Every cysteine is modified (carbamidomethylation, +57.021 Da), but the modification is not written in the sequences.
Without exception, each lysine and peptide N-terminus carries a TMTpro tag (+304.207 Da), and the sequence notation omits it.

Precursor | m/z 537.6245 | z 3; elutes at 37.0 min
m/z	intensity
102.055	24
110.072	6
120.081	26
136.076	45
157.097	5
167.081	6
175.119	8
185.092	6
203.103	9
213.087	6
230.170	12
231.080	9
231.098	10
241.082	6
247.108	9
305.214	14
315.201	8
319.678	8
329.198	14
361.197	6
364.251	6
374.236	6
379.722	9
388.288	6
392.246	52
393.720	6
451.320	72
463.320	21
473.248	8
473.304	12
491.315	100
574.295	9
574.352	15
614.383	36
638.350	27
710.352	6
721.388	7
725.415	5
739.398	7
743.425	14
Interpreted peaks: y1 +K (451.320) | y2 +Y (614.383) | y3 +E (743.425) | b1 +S (392.246) | b2 +V (491.315) | b3 +M[Oxidation] (638.350) | b4 +T (739.398) | y3-H2O (725.415) | b2-H2O (473.304) | b3-CH4SO (574.352) | b4-H2O (721.388) | a1 (364.251) | a2 (463.320) | int. TE-CO (203.103) | int. TE-H2O (213.087) | int. TE (231.098) | imm. E (102.055) | imm. Y (136.076) | tag ion (305.214)
Proposed peptide: SVM[Oxidation]TEEYK, 99%
Modified residues: oxidation on M3 | Elemental formula: C58[13C]14H117N11[15N]4O23S | Calculated mass: 1609.8519 Da | Error: -0.1 ppm | Matched intensity: 73% | From protein: Far upstream element-binding protein 1 (FUBP1, Q96AE4) | Species: Homo sapiens | Observed mass: 1609.852 Da | Order not fixed by the main ion series: none

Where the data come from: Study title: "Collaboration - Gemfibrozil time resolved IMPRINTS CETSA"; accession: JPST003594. This one is from Homo sapiens. Proteolysis: trypsin. Instrument: Q Exactive (fragmentation by HCD).